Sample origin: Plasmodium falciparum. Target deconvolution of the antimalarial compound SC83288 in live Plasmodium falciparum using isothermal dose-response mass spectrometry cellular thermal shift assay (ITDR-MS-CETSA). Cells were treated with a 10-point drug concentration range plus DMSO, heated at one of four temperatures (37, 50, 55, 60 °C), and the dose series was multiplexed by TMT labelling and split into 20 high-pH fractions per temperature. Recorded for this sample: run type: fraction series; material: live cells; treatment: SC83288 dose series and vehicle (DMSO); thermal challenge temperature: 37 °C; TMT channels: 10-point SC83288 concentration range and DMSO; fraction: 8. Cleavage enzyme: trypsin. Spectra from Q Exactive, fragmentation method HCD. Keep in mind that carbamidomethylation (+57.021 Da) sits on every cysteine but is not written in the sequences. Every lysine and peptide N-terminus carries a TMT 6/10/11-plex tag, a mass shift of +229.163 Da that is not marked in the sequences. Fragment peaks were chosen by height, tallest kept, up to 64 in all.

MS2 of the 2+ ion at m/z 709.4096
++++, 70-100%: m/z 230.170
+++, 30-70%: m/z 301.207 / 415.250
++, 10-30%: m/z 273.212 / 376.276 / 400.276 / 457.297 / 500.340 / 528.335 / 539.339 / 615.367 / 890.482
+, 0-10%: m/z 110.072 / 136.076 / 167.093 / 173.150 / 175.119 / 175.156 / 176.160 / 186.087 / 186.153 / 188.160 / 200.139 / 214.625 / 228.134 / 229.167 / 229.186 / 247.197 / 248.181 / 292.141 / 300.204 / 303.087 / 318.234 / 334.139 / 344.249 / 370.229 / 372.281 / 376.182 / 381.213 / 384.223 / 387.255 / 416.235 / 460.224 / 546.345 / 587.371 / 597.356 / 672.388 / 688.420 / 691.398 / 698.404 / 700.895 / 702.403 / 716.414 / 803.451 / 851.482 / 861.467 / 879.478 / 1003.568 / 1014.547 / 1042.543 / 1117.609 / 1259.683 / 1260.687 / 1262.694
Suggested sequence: ANISTYYK
Probability: 99%
Next best: n/a
Modifications: only the fixed ones; Formula: C60[13C]8H106N12[15N]2O18; Theoretical neutral mass: 1416.8019 Da; Mass error: +2.0 ppm; Share of listed intensity explained: 76%; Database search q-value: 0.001; Organism: Plasmodium falciparum; Stretches of unproven order: none
Labelled peaks:
tag ion: 230.170
b1: 301.207
b2: 415.250
a1: 273.212
a3: 500.340
y1: 376.276
b3: 528.335
y2: 539.339
b4: 615.367
y5: 890.482
b5: 716.414
a2: 387.255
y3: 702.403
immonium Y: 136.076
b5-H2O: 698.404
b6: 879.478
y4: 803.451
a5: 688.420
a6: 851.482
int NI: 228.134
int NI-CO: 200.139
b4-H2O: 597.356
b6-H2O: 861.467
y7: 1117.609
a4: 587.371
b7: 1042.543
y6: 1003.568
precursor-NH3 2+: 700.895
a7: 1014.547